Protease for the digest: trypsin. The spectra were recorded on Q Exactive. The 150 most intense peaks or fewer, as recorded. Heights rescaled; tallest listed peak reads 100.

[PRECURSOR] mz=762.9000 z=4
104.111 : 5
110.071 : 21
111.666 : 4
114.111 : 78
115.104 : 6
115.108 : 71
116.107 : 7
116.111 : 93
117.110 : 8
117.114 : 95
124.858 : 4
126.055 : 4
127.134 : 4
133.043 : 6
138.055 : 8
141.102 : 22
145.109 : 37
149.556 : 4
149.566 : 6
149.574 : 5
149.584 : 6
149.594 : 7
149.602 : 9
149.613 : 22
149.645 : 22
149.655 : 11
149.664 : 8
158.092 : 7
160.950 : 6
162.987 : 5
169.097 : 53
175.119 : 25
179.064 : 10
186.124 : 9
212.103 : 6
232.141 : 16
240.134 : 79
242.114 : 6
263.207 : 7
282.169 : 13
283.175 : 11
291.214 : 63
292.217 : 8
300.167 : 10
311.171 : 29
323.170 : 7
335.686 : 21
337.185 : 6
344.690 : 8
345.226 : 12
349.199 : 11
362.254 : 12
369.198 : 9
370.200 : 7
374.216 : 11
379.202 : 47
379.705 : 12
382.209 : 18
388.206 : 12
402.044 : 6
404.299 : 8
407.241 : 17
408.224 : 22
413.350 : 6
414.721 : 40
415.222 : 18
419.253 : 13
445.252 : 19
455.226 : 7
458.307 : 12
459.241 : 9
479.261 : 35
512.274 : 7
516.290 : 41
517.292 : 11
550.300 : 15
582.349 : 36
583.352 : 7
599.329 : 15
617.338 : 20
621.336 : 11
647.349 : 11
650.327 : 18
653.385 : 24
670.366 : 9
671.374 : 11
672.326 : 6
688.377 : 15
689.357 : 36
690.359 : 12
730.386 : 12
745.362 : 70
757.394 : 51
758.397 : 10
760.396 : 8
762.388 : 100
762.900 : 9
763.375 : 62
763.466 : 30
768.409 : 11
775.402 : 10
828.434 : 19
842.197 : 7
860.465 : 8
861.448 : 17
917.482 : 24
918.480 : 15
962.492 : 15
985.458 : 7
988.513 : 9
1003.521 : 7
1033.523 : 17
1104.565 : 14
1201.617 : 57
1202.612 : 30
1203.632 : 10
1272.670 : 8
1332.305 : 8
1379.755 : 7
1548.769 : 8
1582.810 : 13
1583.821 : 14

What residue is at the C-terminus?
R, that is, arginine.

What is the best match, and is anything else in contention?
[+144.1021]-SAAAATASAAAPAAPAAPAAAAPAATTAPTSTQR
Match confidence: 99%

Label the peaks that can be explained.
114.111 -> tag reporter; 115.104 -> tag reporter; 115.108 -> tag reporter; 116.107 -> tag reporter; 116.111 -> tag reporter; 117.110 -> tag reporter; 117.114 -> tag reporter; 145.109 -> intact tag; 158.092 -> y1-NH3; 175.119 -> y1; 232.141 -> b1; 240.134 -> internal-AAP; 311.171 -> internal-AAAP; 337.185 -> internal-PAAP; 374.216 -> b3; 382.209 -> internal-PAAAA; 408.224 -> internal-PAAPA; 445.252 -> b4; 479.261 -> internal-PAAPAA; 516.290 -> b5; 517.292 -> b5 13C; 599.329 -> b6-H2O; 617.338 -> b6; 670.366 -> b7-H2O; 672.326 -> y6-NH3; 688.377 -> b7; 689.357 -> y6; 690.359 -> y6 13C; 757.394 -> b8-H2O; 758.397 -> b8-H2O 13C; 760.396 -> y7; 762.900 -> precursor(4+); 775.402 -> b8; 828.434 -> b9-H2O; 861.448 -> y8; 917.482 -> b10; 918.480 -> b10 13C; 962.492 -> y9; 988.513 -> b11; 1033.523 -> y10; 1104.565 -> y11; 1201.617 -> y12; 1202.612 -> y12 13C; 1582.810 -> y17; 1583.821 -> y17 13C

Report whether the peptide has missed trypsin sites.
No missed sites.